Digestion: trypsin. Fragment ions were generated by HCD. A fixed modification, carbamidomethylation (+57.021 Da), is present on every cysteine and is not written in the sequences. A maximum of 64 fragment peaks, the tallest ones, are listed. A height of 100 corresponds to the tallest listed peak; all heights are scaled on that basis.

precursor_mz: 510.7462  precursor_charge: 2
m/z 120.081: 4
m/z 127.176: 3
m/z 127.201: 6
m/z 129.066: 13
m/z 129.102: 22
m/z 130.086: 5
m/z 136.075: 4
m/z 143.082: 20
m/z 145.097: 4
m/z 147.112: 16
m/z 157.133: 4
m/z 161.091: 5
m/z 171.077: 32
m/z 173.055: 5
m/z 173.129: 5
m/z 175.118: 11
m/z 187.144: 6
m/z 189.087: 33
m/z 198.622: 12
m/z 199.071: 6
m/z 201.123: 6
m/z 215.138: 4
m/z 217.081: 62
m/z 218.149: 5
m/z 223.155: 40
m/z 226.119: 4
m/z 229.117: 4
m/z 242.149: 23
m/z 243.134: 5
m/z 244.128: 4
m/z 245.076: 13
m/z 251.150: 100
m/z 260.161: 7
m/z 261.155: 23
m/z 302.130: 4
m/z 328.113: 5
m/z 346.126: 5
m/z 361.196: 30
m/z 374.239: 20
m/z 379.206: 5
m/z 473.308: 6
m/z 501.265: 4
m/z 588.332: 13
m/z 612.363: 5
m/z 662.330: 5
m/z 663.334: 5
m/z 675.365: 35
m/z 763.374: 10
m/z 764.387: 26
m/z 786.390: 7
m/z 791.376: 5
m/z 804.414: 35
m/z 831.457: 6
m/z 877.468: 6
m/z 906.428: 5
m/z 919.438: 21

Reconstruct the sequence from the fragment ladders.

The precursor at m/z 510.7462 with charge 2+ has a neutral mass of 1019.478 Da.

y fragments, read from the C-terminus, starting with one water and one proton (19.018):
y1 147.112: +128.094 = K
y2 261.155: +114.043 = N
y3 374.239: +113.084 = L/I
y4 473.308: +99.069 = V
y5 588.332: +115.024 = D
y6 675.365: +87.033 = S
y7 804.414: +129.049 = E
y8 919.438: +115.024 = D
Final y -> MH+: 101.05 = T

b series (read from the N-terminus; start 1.007, a proton):
b2 217.081: +216.074 = maybe D + T, or E + S; order not shown
b3 346.126: +129.045 = E

Spectrum assigned to TDESDVLNK (calc. 1019.477 Da). The steps do not tell L from I, so the letters chosen there are not shown by the ladders.

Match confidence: 99%
What each peak is: 147.112 [y1]; 261.155 [y2]; 374.239 [y3]; 473.308 [y4]; 588.332 [y5]; 675.365 [y6]; 804.414 [y7]; 919.438 [y8]; 217.081 [b2]; 346.126 [b3]; 129.102 [y1-H2O]; 130.086 [y1-NH3]; 244.128 [y2-NH3]; 786.390 [y7-H2O]; 199.071 [b2-H2O]; 328.113 [b3-H2O]; 189.087 [a2]